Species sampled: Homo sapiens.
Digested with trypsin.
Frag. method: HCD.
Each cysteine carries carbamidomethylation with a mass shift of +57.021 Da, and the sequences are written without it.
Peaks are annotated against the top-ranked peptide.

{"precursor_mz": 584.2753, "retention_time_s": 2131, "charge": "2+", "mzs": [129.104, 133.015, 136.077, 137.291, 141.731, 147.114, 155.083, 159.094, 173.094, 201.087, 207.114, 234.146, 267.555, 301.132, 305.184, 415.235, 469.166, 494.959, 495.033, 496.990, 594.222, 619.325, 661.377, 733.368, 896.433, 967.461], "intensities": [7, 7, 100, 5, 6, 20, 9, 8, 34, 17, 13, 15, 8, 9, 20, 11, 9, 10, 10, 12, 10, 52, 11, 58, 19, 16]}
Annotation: y1 147.114; y2 234.146; y3 305.184; y5 619.325; y6 733.368; y7 896.433; b2 201.087; y1-H2O 129.104; y4-H2O 415.235; a2 173.094; NW internal 301.132; Y immonium 136.077; W immonium 159.094
Best match: EAAYNWQASK
Estimated probability: 99%
Other candidates: none
Mods: none; Elemental formula: C52H74N14O17; Monoisotopic mass: 1166.5356 Da; Mass error: +0.4 ppm; Backbone bonds with an ion: 7 of 9; Taxon: Homo sapiens; Precursor neutral mass: 1166.536 Da